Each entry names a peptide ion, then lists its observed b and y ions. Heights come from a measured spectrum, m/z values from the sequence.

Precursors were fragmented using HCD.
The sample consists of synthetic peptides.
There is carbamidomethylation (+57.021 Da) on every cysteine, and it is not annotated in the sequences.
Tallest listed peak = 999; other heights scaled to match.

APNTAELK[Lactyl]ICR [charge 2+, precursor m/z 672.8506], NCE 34
BEGIN PEAKS
mass=169.10; i=613; annotation=b2
mass=175.12; i=999; annotation=y1
mass=283.14; i=219; annotation=b3
mass=384.19; i=507; annotation=b4
mass=449.24; i=128; annotation=b8^2
mass=455.22; i=127; annotation=b5
mass=584.27; i=93; annotation=b6
mass=585.79; i=90; annotation=b10^2
mass=697.35; i=71; annotation=b7
END PEAKS

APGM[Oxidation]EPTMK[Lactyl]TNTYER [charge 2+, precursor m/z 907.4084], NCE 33
BEGIN PEAKS
mass=169.10; i=68; annotation=b2
mass=175.12; i=373; annotation=y1
mass=226.12; i=101; annotation=b3
mass=304.16; i=25; annotation=y2
mass=373.15; i=156; annotation=b4
mass=467.22; i=57; annotation=y3
mass=502.20; i=146; annotation=b5
mass=568.27; i=42; annotation=y4
mass=656.81; i=105; annotation=y10^2
mass=682.32; i=39; annotation=y5
mass=783.36; i=228; annotation=y6
mass=871.89; i=67; annotation=y14^2
mass=983.48; i=215; annotation=y7
mass=1114.52; i=107; annotation=y8
mass=1215.57; i=77; annotation=y9
mass=1312.62; i=999; annotation=y10
mass=1441.66; i=163; annotation=y11
mass=1645.72; i=43; annotation=y13
END PEAKS

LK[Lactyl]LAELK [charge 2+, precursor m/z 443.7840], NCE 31
BEGIN PEAKS
mass=147.11; i=304; annotation=y1
mass=249.67; i=1; annotation=b4^2
mass=260.20; i=394; annotation=y2
mass=314.21; i=474; annotation=b2
mass=370.73; i=3; annotation=b6^2
mass=387.24; i=67; annotation=y6^2
mass=389.24; i=88; annotation=y3
mass=427.29; i=156; annotation=b3
mass=460.28; i=228; annotation=y4
mass=498.33; i=63; annotation=b4
mass=573.36; i=999; annotation=y5
mass=627.37; i=64; annotation=b5
mass=773.48; i=376; annotation=y6
END PEAKS

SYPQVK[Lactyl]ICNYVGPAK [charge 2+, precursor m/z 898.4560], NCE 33
BEGIN PEAKS
mass=147.11; i=228; annotation=y1
mass=218.15; i=69; annotation=y2
mass=251.10; i=84; annotation=b2
mass=315.20; i=356; annotation=y3
mass=372.22; i=999; annotation=y4
mass=471.29; i=204; annotation=y5
mass=476.21; i=46; annotation=b4
mass=634.36; i=125; annotation=y6
mass=748.40; i=118; annotation=y7
END PEAKS

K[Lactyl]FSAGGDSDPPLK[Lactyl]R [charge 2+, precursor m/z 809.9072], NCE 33
BEGIN PEAKS
mass=175.12; i=97; annotation=y1
mass=348.19; i=141; annotation=b2
mass=375.24; i=39; annotation=y2
mass=435.22; i=147; annotation=b3
mass=506.26; i=13; annotation=b4
mass=585.37; i=42; annotation=y4
mass=620.30; i=9; annotation=b6
mass=682.42; i=999; annotation=y5
mass=797.45; i=15; annotation=y6
mass=884.48; i=37; annotation=y7
mass=937.39; i=15; annotation=b9
mass=999.51; i=21; annotation=y8
mass=1056.53; i=30; annotation=y9
mass=1113.55; i=135; annotation=y10
mass=1184.59; i=71; annotation=y11
mass=1271.62; i=184; annotation=y12
mass=1418.69; i=30; annotation=y13
END PEAKS

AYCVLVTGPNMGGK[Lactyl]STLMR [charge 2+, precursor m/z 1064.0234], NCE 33
BEGIN PEAKS
mass=175.12; i=184; annotation=y1
mass=235.11; i=99; annotation=b2
mass=306.16; i=51; annotation=y2
mass=921.48; i=137; annotation=y8
mass=1052.52; i=104; annotation=y9
mass=1263.62; i=412; annotation=y11
mass=1320.64; i=851; annotation=y12
mass=1421.69; i=999; annotation=y13
mass=1520.76; i=428; annotation=y14
mass=1633.84; i=216; annotation=y15
END PEAKS

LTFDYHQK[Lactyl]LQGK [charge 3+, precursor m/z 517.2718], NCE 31
BEGIN PEAKS
mass=147.11; i=999; annotation=y1
mass=204.13; i=249; annotation=y2
mass=215.14; i=158; annotation=b2
mass=332.19; i=113; annotation=y3
mass=362.21; i=27; annotation=b3
mass=389.18; i=14; annotation=b6^2
mass=445.28; i=81; annotation=y4
mass=455.76; i=223; annotation=y7^2
mass=537.29; i=98; annotation=y8^2
mass=553.27; i=43; annotation=b8^2
mass=594.80; i=124; annotation=y9^2
mass=645.39; i=52; annotation=y5
mass=668.34; i=179; annotation=y10^2
mass=718.86; i=358; annotation=y11^2
mass=773.45; i=138; annotation=y6
mass=777.36; i=41; annotation=b6
mass=910.51; i=106; annotation=y7
mass=1073.57; i=19; annotation=y8
mass=1105.53; i=30; annotation=b8
mass=1188.60; i=7; annotation=y9
END PEAKS

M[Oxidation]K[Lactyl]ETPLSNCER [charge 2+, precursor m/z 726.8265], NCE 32
BEGIN PEAKS
mass=175.12; i=999; annotation=y1
mass=304.16; i=79; annotation=y2
mass=348.16; i=560; annotation=b2
mass=438.21; i=185; annotation=b7^2
mass=477.20; i=258; annotation=b3
mass=488.73; i=155; annotation=y8^2
mass=578.25; i=296; annotation=b4
mass=875.42; i=804; annotation=b7
mass=976.45; i=56; annotation=y8
mass=1305.61; i=26; annotation=y10
END PEAKS

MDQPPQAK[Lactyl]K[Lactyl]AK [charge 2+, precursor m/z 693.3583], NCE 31
BEGIN PEAKS
mass=147.11; i=175; annotation=y1
mass=218.15; i=66; annotation=y2
mass=247.07; i=174; annotation=b2
mass=375.13; i=217; annotation=b3
mass=409.24; i=21; annotation=y6^2
mass=418.27; i=87; annotation=y3
mass=457.77; i=249; annotation=y7^2
mass=472.19; i=19; annotation=b4
mass=506.30; i=999; annotation=y8^2
mass=569.24; i=17; annotation=b5
mass=570.32; i=10; annotation=y9^2
mass=618.38; i=100; annotation=y4
mass=689.42; i=82; annotation=y5
mass=697.30; i=8; annotation=b6
mass=768.33; i=5; annotation=b7
mass=817.48; i=42; annotation=y6
mass=914.53; i=372; annotation=y7
mass=968.45; i=5; annotation=b8
mass=1011.58; i=733; annotation=y8
mass=1139.64; i=11; annotation=y9
mass=1168.57; i=3; annotation=b9
mass=1239.60; i=3; annotation=b10
mass=1254.67; i=19; annotation=y10
END PEAKS

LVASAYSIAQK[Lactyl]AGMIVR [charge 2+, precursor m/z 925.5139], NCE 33
BEGIN PEAKS
mass=175.12; i=491; annotation=y1
mass=213.16; i=374; annotation=b2
mass=274.19; i=178; annotation=y2
mass=284.20; i=135; annotation=b3
mass=371.23; i=132; annotation=b4
mass=387.27; i=164; annotation=y3
mass=575.33; i=300; annotation=y5
mass=605.33; i=150; annotation=b6
mass=646.37; i=341; annotation=y6
mass=846.49; i=233; annotation=y7
mass=974.55; i=450; annotation=y8
mass=1045.58; i=999; annotation=y9
mass=1158.67; i=445; annotation=y10
mass=1245.70; i=817; annotation=y11
mass=1408.76; i=684; annotation=y12
mass=1479.80; i=136; annotation=y13
mass=1566.83; i=241; annotation=y14
mass=1637.87; i=265; annotation=y15
END PEAKS

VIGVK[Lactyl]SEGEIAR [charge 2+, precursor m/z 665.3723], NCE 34
BEGIN PEAKS
mass=175.12; i=135; annotation=y1
mass=213.16; i=207; annotation=b2
mass=246.16; i=46; annotation=y2
mass=270.18; i=303; annotation=b3
mass=359.24; i=72; annotation=y3
mass=369.25; i=23; annotation=b4
mass=481.25; i=114; annotation=y8^2
mass=488.28; i=22; annotation=y4
mass=530.79; i=25; annotation=y9^2
mass=545.30; i=197; annotation=y5
mass=559.30; i=12; annotation=y10^2
mass=569.37; i=7; annotation=b5
mass=615.84; i=24; annotation=y11^2
mass=674.35; i=164; annotation=y6
mass=761.38; i=752; annotation=y7
mass=961.49; i=767; annotation=y8
mass=1060.56; i=102; annotation=y9
mass=1117.58; i=999; annotation=y10
mass=1230.67; i=22; annotation=y11
END PEAKS

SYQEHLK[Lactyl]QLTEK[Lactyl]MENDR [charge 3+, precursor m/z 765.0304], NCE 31
BEGIN PEAKS
mass=175.12; i=678; annotation=y1
mass=251.10; i=154; annotation=b2
mass=290.15; i=88; annotation=y2
mass=323.14; i=4; annotation=b5^2
mass=379.16; i=93; annotation=b3
mass=404.19; i=335; annotation=y3
mass=432.70; i=141; annotation=y6^2
mass=479.74; i=149; annotation=b7^2
mass=533.23; i=624; annotation=y4
mass=543.76; i=194; annotation=b8^2
mass=547.74; i=22; annotation=y8^2
mass=600.31; i=37; annotation=b9^2
mass=645.26; i=105; annotation=b5
mass=650.83; i=173; annotation=b10^2
mass=664.27; i=999; annotation=y5
mass=758.35; i=315; annotation=b6
mass=864.39; i=909; annotation=y6
mass=893.44; i=65; annotation=y13^2
mass=945.45; i=21; annotation=b14^2
mass=957.96; i=7; annotation=y14^2
mass=958.46; i=690; annotation=b7
mass=993.43; i=788; annotation=y7
mass=1002.47; i=16; annotation=b15^2
mass=1086.52; i=685; annotation=b8
mass=1094.48; i=759; annotation=y8
mass=1199.61; i=95; annotation=b9
mass=1207.56; i=153; annotation=y9
mass=1300.65; i=24; annotation=b10
mass=1335.62; i=52; annotation=y10
mass=1429.70; i=134; annotation=b11
mass=1535.74; i=7; annotation=y11
END PEAKS

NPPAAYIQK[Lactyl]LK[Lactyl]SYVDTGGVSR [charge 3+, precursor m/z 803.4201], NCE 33
BEGIN PEAKS
mass=175.12; i=107; annotation=y1
mass=212.10; i=90; annotation=b2
mass=262.15; i=88; annotation=y2
mass=309.16; i=21; annotation=b3
mass=361.22; i=28; annotation=y3
mass=380.19; i=52; annotation=b4
mass=418.24; i=54; annotation=y4
mass=451.23; i=71; annotation=b5
mass=475.26; i=177; annotation=y5
mass=528.28; i=131; annotation=b9^2
mass=576.31; i=587; annotation=y6
mass=614.29; i=91; annotation=b6
mass=684.88; i=18; annotation=b11^2
mass=691.34; i=599; annotation=y7
mass=727.38; i=115; annotation=b7
mass=728.40; i=30; annotation=b12^2
mass=777.41; i=35; annotation=y13^2
mass=790.41; i=541; annotation=y8
mass=841.44; i=26; annotation=y14^2
mass=855.44; i=179; annotation=b8
mass=953.47; i=429; annotation=y9
mass=1024.52; i=23; annotation=b18^2
mass=1040.50; i=999; annotation=y10
mass=1055.55; i=223; annotation=b9
mass=1168.64; i=260; annotation=b10
mass=1240.62; i=485; annotation=y11
mass=1353.70; i=162; annotation=y12
mass=1368.75; i=24; annotation=b11
mass=1455.78; i=14; annotation=b12
mass=1553.82; i=36; annotation=y13
mass=1681.88; i=12; annotation=y14
END PEAKS